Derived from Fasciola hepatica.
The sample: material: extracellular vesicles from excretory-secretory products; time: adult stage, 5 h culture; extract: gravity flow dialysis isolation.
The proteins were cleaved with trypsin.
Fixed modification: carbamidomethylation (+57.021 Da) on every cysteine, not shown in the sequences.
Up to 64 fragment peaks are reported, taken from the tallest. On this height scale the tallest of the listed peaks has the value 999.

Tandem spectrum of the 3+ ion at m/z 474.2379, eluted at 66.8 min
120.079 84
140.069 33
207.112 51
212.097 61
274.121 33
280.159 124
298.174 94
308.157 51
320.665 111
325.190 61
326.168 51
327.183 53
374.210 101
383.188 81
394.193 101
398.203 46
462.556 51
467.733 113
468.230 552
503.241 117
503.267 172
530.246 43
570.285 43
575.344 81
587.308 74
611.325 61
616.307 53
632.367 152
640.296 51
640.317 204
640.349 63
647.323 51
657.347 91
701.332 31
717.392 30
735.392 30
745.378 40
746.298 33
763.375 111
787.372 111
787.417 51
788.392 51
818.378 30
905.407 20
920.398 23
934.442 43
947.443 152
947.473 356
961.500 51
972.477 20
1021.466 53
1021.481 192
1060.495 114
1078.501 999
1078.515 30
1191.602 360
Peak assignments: y(3) (374.210), y(5) (640.317), y(5)^2 (320.665), y(6) (787.372), y(6)^2 (394.193), y(7) (934.442), y(7)^2 (467.733), y(8) (1021.481), y(9) (1078.501), y(10) (1191.602), y(9)-18 (1060.495), b(3)-18 (325.190), b(3)-17 (326.168), b(4)-17 (383.188), b(6)-18 (616.307), b(7)-18 (763.375), p-18^3 (468.230), imm(F) (120.079)
Candidate peptides:
1. QTIGSFFHEQAR: almost certain
Modified residues: none | Precursor mass error: +1.7 ppm | Backbone bonds with an ion: 7 of 11 | Order not fixed by the main ion series: Q1-T2, H8-E9, Q10-R12